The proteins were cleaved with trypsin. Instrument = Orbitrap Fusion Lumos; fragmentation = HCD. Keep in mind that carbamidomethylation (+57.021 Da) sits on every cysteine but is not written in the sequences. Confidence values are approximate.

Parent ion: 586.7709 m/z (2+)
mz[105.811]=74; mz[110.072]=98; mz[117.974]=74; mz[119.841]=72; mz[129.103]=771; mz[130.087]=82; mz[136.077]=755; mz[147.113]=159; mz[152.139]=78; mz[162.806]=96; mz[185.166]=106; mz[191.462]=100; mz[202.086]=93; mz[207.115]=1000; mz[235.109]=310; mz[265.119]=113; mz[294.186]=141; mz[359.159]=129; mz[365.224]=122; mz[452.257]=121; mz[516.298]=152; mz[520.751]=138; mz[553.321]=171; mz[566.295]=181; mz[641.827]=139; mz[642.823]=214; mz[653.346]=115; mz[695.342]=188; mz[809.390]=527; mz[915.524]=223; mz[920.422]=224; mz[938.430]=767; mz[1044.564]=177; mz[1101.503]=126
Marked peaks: 147.113 [y1]; 294.186 [y2]; 365.224 [y3]; 452.257 [y4]; 566.295 [y5]; 695.342 [y6]; 809.390 [y7]; 938.430 [y8]; 1101.503 [y9]; 235.109 [b2]; 129.103 [y1-H2O]; 130.087 [y1-NH3]; 920.422 [y8-H2O]; 207.115 [a2]; 202.086 [int. NS]; 136.077 [immonium Y]
Proposed peptides:
- AYENENSAFK, probability 0.99
Elemental formula: C51H73N13O19
Calculated monoisotopic mass: 1171.5146 Da
Error: +10.8 ppm
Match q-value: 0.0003
Precursor neutral mass: 1171.527 Da